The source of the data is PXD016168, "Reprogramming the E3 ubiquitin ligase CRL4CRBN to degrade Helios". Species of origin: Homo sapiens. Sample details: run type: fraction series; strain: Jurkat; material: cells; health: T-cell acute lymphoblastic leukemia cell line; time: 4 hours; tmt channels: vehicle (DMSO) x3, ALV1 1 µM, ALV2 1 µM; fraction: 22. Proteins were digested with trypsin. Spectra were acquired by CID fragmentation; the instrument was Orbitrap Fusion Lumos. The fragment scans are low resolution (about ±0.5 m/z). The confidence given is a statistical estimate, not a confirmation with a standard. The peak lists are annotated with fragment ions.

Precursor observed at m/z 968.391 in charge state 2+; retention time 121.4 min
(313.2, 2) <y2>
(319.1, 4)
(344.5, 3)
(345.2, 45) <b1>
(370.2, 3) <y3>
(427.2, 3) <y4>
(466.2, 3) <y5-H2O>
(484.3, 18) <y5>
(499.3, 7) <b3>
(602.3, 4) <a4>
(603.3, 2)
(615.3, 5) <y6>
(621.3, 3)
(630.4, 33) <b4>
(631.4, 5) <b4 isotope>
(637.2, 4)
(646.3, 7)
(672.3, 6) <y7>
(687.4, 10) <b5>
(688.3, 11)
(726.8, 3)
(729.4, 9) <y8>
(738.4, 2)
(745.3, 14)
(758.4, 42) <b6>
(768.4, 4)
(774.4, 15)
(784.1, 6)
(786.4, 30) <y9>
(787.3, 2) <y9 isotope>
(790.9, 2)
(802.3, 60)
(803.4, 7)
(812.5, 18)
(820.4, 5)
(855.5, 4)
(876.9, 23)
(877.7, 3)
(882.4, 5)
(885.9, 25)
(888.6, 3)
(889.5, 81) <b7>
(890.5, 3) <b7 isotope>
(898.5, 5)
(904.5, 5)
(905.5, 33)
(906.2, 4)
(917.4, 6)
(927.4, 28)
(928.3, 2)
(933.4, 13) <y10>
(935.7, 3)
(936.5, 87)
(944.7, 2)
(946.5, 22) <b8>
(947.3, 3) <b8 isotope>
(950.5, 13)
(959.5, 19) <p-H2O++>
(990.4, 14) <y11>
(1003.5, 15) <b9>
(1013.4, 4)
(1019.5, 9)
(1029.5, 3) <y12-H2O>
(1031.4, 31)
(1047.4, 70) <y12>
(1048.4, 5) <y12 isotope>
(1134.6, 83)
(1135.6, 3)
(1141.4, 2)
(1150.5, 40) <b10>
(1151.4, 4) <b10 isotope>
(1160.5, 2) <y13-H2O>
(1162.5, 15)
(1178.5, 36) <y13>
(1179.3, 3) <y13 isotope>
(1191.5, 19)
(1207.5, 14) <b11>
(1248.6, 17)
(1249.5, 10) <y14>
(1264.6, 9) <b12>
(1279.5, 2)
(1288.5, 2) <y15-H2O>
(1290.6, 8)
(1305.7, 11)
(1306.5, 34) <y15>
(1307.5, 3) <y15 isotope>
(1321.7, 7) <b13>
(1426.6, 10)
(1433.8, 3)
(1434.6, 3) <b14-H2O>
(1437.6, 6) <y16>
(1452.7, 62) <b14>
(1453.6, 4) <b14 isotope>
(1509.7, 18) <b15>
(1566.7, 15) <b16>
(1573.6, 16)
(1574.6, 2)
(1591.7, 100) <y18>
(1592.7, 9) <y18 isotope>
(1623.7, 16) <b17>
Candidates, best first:
1. (tmt)-DPGMGAMGGM(ox)GGGMGGGM(ox)F: 0.80
2. (tmt)-DPGMGAMGGMGGGM(ox)GGGM(ox)F: 0.20
The peaks do not settle the modification site.
From protein: 60 kDa heat shock protein, mitochondrial (HSPD1, P10809)
Position in protein: 555-573
Organism: Homo sapiens
Measured neutral mass: 1934.767 Da